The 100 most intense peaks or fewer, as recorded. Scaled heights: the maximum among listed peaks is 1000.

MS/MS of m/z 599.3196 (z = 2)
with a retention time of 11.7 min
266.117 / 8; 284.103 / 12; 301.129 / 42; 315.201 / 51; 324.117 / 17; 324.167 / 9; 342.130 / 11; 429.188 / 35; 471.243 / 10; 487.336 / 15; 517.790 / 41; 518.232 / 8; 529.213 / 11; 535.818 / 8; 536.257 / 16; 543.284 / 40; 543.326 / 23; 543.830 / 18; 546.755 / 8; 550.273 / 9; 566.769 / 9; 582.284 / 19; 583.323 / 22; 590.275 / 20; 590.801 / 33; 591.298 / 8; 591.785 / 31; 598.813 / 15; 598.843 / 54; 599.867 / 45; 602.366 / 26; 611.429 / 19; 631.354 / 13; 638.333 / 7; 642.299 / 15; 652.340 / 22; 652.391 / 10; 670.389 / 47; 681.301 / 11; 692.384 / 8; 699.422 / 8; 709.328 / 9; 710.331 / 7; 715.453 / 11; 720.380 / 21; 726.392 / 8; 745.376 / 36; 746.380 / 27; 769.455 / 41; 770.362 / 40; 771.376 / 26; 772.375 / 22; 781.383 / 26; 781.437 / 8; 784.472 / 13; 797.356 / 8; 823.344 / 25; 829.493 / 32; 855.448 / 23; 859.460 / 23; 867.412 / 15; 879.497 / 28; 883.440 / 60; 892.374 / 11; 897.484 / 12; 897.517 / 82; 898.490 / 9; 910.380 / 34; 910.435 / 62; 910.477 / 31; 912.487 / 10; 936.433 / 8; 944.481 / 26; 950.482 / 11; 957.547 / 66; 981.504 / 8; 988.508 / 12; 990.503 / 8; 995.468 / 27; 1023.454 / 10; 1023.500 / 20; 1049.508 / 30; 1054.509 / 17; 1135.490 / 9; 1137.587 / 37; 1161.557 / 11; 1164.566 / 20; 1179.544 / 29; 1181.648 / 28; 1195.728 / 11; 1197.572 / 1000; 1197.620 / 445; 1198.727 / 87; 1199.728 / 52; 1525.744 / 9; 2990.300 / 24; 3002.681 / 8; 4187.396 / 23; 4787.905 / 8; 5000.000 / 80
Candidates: {"YHQVNGALPAK": 0.99}
Mods: none
Molecular formula: C54H84N16O15
Theoretical neutral mass: 1196.6302 Da
Precursor error: -4.6 ppm
Cleavages seen: 7 of 10
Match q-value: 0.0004
Annotated peaks: y3 +PAK 315.201 | y7 670.389 | y8 +V 769.455 | y9 +Q 897.517 | y10^2 +H 517.790 | b2 +YH 301.129 | b3 +Q 429.188 | b5 +VN 642.299 | b7 +GA 770.362 | b8 +L 883.440 | b6-H2O 681.301 | a8 855.448 | precursor-NH3^2 590.801 | precursor-NH3^2 iso1 591.298

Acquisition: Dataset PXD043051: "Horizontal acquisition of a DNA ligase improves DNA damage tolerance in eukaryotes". Sample organism: Adineta vaga. Experimental condition: material: whole animal soluble protein extract. The enzyme used for digestion was trypsin. Data were collected on timsTOF Pro.